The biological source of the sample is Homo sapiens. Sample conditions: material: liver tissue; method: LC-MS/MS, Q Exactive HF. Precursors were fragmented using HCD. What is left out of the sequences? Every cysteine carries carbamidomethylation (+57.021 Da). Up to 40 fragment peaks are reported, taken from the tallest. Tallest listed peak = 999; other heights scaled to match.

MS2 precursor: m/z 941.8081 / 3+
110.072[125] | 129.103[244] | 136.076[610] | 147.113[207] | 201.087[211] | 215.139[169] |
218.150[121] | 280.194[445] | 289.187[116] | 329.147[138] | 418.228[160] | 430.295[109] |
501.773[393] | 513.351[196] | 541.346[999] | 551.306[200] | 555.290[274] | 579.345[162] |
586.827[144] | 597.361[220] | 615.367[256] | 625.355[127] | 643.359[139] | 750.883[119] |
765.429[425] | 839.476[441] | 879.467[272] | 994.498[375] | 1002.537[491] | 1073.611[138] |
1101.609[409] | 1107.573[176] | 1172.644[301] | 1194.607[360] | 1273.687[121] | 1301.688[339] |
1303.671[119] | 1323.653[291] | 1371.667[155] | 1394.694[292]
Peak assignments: 147.11 -> y1, 218.15 -> y2, 289.19 -> y3, 418.23 -> y4, 555.29 -> y5, 765.43 -> y7, 879.47 -> y8, 994.50 -> y9, 1107.57 -> y10, 1194.61 -> y11, 1323.65 -> y12, 1394.69 -> y13, 541.35 -> b5, 839.48 -> b8, 1002.54 -> b9, 501.77 -> b9 2+, 1101.61 -> b10, 551.31 -> b10 2+, 1172.64 -> b11, 586.83 -> b11 2+, 1301.69 -> b12, 129.10 -> y1-H2O, 513.35 -> a5, 1073.61 -> a10, 1273.69 -> a12, 201.09 -> int AE, 329.15 -> int AEQ, 110.07 -> immonium H, 136.08 -> immonium Y
Sequence: RTGLIPSNYVAEQAESIDNPLHEAAK
How sure: probable, 90%
PTMs: none | Molecular formula: C122H195N35O42 | Theoretical neutral mass: 2822.4199 Da | Bonds covered: 18 of 25 | Taxon: Homo sapiens | Measured neutral mass: 2822.402 Da